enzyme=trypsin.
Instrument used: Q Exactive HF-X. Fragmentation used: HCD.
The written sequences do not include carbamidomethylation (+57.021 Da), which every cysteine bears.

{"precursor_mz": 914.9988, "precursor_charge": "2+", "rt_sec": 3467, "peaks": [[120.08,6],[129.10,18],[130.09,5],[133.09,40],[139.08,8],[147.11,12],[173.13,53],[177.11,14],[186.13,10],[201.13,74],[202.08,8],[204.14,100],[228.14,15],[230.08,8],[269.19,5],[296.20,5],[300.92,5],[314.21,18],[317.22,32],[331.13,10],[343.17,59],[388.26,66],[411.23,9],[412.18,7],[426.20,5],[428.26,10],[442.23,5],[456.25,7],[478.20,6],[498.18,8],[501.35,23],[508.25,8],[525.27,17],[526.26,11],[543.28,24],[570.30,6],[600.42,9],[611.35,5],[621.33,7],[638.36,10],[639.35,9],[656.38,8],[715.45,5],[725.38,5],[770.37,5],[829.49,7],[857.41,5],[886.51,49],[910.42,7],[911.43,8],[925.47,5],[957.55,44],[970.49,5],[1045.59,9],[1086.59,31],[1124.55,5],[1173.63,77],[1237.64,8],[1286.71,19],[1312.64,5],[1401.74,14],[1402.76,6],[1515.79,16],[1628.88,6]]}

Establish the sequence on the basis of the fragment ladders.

The 2+ precursor ion, m/z 914.9988, has neutral mass 1827.983 Da.

y series read C-terminus first; origin at water plus a proton (19.018):
y1 147.11: +128.09 = K
y2 204.14: +57.03 = G
y3 317.22: +113.08 = L/I
y4 388.26: +71.04 = A
y5 501.35: +113.09 = L/I
y6 600.42: +99.07 = V
y7 715.45: +115.03 = D
y8 829.49: +114.04 = N
y9 886.51: +57.02 = G
y10 957.55: +71.04 = A
y11 1086.59: +129.04 = E
y12 1173.63: +87.04 = S
y13 1286.71: +113.08 = L/I
y14 1401.74: +115.03 = D
y15 1515.79: +114.05 = N
y16 1628.88: +113.09 = L/I
Subtract the last y ion from the whole peptide (MH+): 200.11 = possibly L/I + S, or T + V (order not shown)

b series read N-terminus first; origin at a proton (1.007):
b2 201.13: +200.12 = possibly L/I + S, or T + V (order not shown)
b3 314.21: +113.08 = L/I
b4 428.26: +114.05 = N
b5 543.28: +115.02 = D
b6 656.38: +113.10 = L/I

These steps get as far as [gap 200.12]LNDLSEAGNDVLALGK, leaving the gaps open. Each L may be isoleucine.

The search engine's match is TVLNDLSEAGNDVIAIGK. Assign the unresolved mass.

200.12: TV, 200.116 by calculation
Calculated mass 1827.958 Da; observed 1827.983 Da.

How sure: 0.99
Fragment annotation:
129.10 → y1-18
130.09 → y1-17
147.11 → y1
173.13 → a2
186.13 → y2-18
201.13 → b2
202.08 → int. ND-28
204.14 → y2
228.14 → int. LN
230.08 → int. ND
296.20 → b3-18
314.21 → b3
317.22 → y3
343.17 → int. LND
388.26 → y4
411.23 → b4-17
428.26 → b4
442.23 → int. VLND
456.25 → int. LNDL
501.35 → y5
525.27 → b5-18
526.26 → b5-17
543.28 → b5
600.42 → y6
638.36 → b6-18
639.35 → b6-17
656.38 → b6
715.45 → y7
829.49 → y8
886.51 → y9
925.47 → b9-18
957.55 → y10
1086.59 → y11
1173.63 → y12
1286.71 → y13
1401.74 → y14
1515.79 → y15
1628.88 → y16